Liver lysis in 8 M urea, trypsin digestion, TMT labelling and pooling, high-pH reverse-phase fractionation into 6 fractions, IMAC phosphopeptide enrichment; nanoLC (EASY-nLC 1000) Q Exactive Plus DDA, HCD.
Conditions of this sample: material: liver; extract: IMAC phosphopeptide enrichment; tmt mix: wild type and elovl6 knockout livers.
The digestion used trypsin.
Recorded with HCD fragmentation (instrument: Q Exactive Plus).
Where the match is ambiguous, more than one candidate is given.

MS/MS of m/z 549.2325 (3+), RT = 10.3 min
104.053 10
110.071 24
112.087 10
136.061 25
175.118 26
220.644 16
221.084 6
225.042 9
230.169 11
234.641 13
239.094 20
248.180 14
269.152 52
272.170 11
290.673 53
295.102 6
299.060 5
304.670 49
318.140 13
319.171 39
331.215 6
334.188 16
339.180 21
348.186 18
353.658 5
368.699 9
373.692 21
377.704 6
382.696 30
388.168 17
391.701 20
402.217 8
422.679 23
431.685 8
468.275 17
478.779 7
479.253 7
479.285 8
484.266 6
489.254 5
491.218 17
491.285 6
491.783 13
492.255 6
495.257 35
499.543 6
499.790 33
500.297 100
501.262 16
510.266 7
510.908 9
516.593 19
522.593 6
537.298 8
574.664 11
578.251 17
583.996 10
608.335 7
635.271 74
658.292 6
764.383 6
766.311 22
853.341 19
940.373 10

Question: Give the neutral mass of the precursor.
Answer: 1644.676 Da, from (m/z − 1.00728) × 3.

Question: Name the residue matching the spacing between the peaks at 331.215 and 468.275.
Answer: The spacing of 137.060 matches histidine (H), whose residue mass is 137.059.

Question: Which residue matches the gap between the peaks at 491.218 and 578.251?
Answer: The gap comes to 87.033. The residue that fits is serine (S), residue mass 87.032.

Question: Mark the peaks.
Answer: 175.118 y1 +R, 319.171 y3 +GS, 491.218 y5 +GD, 578.251 y6 +S, 766.311 y8 +MG, 853.341 y9 +S, 940.373 y10 +S, 331.215 b1 +[TMT6plex]-T, 468.275 b2 +H, 234.641 b2++, 635.271 b3 +S[Phospho], 318.140 b3++, 353.658 b4++ +A, 537.298 b3-H3PO4, 269.152 b3-H3PO4++, 608.335 b4-H3PO4, 304.670 b4-H3PO4++, 348.186 b5-H3PO4++, 388.168 b5-H2O++, 391.701 b6-H3PO4++, 431.685 b6-H2O++, 104.053 Imm-M, 110.071 Imm-H, 112.087 Imm-R-NH3, 230.169 cleaved tag

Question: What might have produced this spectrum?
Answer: [TMT6plex]-THS[Phospho]ASSMGSGDGSR 0.99

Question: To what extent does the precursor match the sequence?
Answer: Expected m/z 549.2328; deviation -0.6 ppm.

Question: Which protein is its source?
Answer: Protein NDRG3b isoform X1 (ndrg3b, A0AC58IJ21), residues 348 to 361.